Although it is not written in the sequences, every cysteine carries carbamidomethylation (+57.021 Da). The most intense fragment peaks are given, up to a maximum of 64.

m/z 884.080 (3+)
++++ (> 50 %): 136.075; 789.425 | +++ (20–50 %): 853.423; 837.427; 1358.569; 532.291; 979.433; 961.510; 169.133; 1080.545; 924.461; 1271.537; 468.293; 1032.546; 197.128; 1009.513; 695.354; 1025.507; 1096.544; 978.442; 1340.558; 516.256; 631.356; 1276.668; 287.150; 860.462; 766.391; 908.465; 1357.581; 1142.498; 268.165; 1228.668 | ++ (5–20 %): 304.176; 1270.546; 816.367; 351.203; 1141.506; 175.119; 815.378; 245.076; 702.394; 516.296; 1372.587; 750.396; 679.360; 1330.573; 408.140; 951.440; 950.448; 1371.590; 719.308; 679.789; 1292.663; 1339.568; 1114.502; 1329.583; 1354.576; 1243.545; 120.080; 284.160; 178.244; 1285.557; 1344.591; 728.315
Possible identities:
* FRPN[Deamidated]EGNYYESPVATASAYPLM[Oxidation]R (confidence 0.85)
* FRPNEGN[Deamidated]YYESPVATASAYPLM[Oxidation]R (confidence 0.10)
The fragments leave the site open.
Formula: C118H172N30O38S
Calculated monoisotopic mass: 2649.2170 Da
Intensity explained: 72%
Organism: Prevotella intermedia
Observed mass: 2649.218 Da
Stretches of unproven order: F1-R2, P3-N4, E5-N7, P20-M22
Annotation for the leading candidate: 120.08 is immonium F; 136.08 is immonium Y; 169.13 is internal PV-CO; 175.12 is y1; 197.13 is internal PV; 245.08 is internal N[Deamidated]E; 268.17 is internal PVA; 284.16 is internal SPV; 287.15 is b2-NH3; 304.18 is b2; 468.29 is y4-CH4SO; 516.26 is b4; 532.29 is y4; 631.36 is y5-CH4SO; 679.79 is b11²⁺; 695.35 is y5; 702.39 is y6-CH4SO; 719.31 is b12-H2O²⁺; 728.32 is b12²⁺; 766.39 is y6; 789.43 is y7-CH4SO; 816.37 is b7; 853.42 is y7; 860.46 is y8-CH4SO; 924.46 is y8; 961.51 is y9-CH4SO; 978.44 is b18²⁺; 979.43 is b8; 1025.51 is y9; 1032.55 is y10-CH4SO; 1096.54 is y10; 1114.50 is a9; 1142.50 is b9; 1228.67 is y12-CH4SO; 1243.55 is a10; 1271.54 is b10; 1292.66 is y12; 1330.57 is a11; 1340.56 is b11-H2O; 1358.57 is b11

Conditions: Taxon: Prevotella intermedia ATCC 25611 = DSM 20706. The sample: strain: ATCC 25611. The protease used was trypsin. Instrument: Orbitrap Fusion Lumos.